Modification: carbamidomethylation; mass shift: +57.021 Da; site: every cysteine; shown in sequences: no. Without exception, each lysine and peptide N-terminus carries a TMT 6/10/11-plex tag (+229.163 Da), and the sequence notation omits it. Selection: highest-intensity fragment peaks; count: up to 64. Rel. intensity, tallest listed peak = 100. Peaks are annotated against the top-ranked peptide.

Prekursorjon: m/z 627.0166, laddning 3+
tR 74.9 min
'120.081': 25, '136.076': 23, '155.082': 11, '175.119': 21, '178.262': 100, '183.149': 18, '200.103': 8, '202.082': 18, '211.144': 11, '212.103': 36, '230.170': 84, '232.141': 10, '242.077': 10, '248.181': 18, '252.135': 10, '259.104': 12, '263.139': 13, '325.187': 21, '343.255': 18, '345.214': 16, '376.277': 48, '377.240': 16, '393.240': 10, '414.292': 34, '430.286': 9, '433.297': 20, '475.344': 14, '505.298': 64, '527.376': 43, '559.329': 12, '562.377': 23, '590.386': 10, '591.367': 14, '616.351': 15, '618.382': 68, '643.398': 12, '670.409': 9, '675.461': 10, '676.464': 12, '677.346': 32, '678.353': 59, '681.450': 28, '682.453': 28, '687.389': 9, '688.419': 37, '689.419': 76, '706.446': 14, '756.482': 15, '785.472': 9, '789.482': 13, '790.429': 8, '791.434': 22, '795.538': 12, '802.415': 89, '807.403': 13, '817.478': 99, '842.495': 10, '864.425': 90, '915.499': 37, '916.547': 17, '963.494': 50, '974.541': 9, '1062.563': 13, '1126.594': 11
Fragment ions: 175.119 = y1, 807.403 = y7, 864.425 = y8, 963.494 = y9, 1062.563 = y10, 377.240 = b1, 505.298 = b2, 618.382 = b3, 689.419 = b4, 817.478 = b5, 916.547 = b6, 590.386 = a3, 789.482 = a5, 120.081 = imm. F, 230.170 = cleaved tag
Candidate: FQIAQVVGESTAMLR (confident, 99%)
Mods: only the fixed ones | Molecular formula: C80[13C]4H140N21[15N]O24S | Bonds covered: 9 of 14 | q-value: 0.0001 | Observed mass: 1878.028 Da | Order not fixed by the main ion series: E9-L14
Likely also present: FGQDIISPLLSVK, charge 3, m/z 625.72; its peaks: 376.277 = y1, 475.344 = y2, 562.377 = y3, 675.461 = y4, 677.346 = b4, 790.429 = b5

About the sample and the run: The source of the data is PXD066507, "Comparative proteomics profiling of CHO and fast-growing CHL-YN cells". Organism: Cricetulus griseus. The proteins had been digested by trypsin. These are HCD spectra acquired on Orbitrap Fusion Lumos.